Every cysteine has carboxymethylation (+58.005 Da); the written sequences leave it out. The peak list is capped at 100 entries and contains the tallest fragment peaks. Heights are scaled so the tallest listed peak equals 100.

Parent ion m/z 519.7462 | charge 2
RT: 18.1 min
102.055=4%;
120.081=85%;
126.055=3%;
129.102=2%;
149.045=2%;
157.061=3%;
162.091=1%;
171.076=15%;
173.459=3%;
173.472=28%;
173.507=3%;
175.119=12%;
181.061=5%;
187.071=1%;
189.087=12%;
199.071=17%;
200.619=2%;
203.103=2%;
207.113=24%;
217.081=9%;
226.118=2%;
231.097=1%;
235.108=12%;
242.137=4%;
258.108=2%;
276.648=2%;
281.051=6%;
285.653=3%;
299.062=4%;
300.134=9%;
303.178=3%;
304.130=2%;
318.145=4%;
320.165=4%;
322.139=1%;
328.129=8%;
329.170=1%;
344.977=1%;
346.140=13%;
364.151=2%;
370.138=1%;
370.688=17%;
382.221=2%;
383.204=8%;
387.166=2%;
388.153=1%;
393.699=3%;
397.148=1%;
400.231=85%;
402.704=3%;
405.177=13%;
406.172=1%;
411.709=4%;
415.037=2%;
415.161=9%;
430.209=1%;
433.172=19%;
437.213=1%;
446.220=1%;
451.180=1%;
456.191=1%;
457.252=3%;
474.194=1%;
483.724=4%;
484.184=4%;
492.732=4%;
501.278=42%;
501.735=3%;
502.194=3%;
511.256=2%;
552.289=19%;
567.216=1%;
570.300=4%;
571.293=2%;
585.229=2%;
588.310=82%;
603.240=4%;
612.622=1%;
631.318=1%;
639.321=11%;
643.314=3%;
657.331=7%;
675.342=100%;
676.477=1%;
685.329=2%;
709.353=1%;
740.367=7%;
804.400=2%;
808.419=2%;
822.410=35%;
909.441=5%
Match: ESFSSTPQR
Reliability: 0.99
Molecular formula: C43H67N13O17; Mass error: +0.1 ppm; Share of listed intensity explained: 71%; Order taken from the database: none
Peak identities:
102.055 → a1
120.081 → imm F
175.119 → y1
189.087 → a2
199.071 → b2-H2O
207.113 → internal SF-CO
217.081 → b2
226.118 → internal PQ
235.108 → internal SF
242.137 → y4-H2O^2
285.653 → y5-H2O^2
303.178 → y2
304.130 → internal SFS-H2O
322.139 → internal SFS
329.170 → y6-H2O^2
346.140 → b3-H2O
364.151 → b3
382.221 → y3-H2O
383.204 → y3-NH3
400.231 → y3
402.704 → y7-H2O^2
411.709 → y7^2
433.172 → b4-H2O
446.220 → y8-H2O^2
451.180 → b4
501.278 → y4
570.300 → y5-H2O
588.310 → y5
657.331 → y6-H2O
675.342 → y6
804.400 → y7-H2O
822.410 → y7
909.441 → y8

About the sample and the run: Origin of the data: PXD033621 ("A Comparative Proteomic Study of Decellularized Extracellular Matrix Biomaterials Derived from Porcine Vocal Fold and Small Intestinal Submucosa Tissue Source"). This sample is of Sus scrofa origin. Sample details: material: vocal fold; treatment: native (not decellularized). Digestion protease: trypsin. Note that the instrument was Orbitrap Fusion.